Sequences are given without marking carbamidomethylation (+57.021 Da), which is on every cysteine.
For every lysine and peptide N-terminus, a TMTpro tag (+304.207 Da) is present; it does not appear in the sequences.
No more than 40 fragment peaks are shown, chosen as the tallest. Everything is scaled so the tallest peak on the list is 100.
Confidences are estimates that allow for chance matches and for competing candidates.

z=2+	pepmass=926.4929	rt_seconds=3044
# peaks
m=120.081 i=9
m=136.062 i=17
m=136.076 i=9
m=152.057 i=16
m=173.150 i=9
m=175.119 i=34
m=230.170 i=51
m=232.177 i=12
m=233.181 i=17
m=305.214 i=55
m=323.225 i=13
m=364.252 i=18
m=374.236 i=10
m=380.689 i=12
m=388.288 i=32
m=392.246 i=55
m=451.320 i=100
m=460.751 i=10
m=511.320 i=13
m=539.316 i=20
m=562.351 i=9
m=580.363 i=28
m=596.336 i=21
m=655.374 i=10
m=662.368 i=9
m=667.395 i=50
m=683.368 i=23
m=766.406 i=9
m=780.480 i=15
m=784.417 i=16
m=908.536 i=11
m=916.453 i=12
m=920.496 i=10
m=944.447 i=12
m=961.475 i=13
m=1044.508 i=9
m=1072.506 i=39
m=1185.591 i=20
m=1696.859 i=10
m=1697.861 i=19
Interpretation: SFGSTCQLSEK
Conf.: 0.99
PTMs: only the fixed ones; Elemental formula: C67[13C]14H132N16[15N]4O26S; Calculated mass: 1850.9693 Da; Error: +1.0 ppm; Intensity explained: 65%; Cleavages seen: 10 of 10; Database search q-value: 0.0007; Protein's organism: Mus musculus; Neutral mass: 1850.971 Da; Stretches of unproven order: none
Fragment annotation: {"451.320": "y1", "305.214": "intact tag", "392.246": "b1", "667.395": "y3", "1072.506": "b7", "580.363": "y2", "683.368": "b4", "596.336": "b3", "1185.591": "b8", "539.316": "b2", "364.252": "a1", "784.417": "b5", "780.480": "y4", "511.320": "a2", "944.447": "b6", "916.453": "a6", "908.536": "y5", "655.374": "a4", "120.081": "Imm-F", "1044.508": "a7", "766.406": "b5-H2O", "562.351": "y2-H2O"}

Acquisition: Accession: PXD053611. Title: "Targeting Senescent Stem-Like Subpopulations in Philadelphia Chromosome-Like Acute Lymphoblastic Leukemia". Sample source (organism): Mus musculus. Sample conditions: run type: fraction series; material: leukemia cells from xenograft; health: CRLF2-rearranged Ph-like B-cell acute lymphoblastic leukemia; treatment: ruxolitinib in vivo; extract: TiO2 phosphopeptide enrichment; mixed channels: ruxolitinib 0, 3, 7, 28, 56 days in two xenograft models; fraction: 5. Proteins were subjected to digestion with trypsin. These are HCD spectra acquired on Q Exactive HF.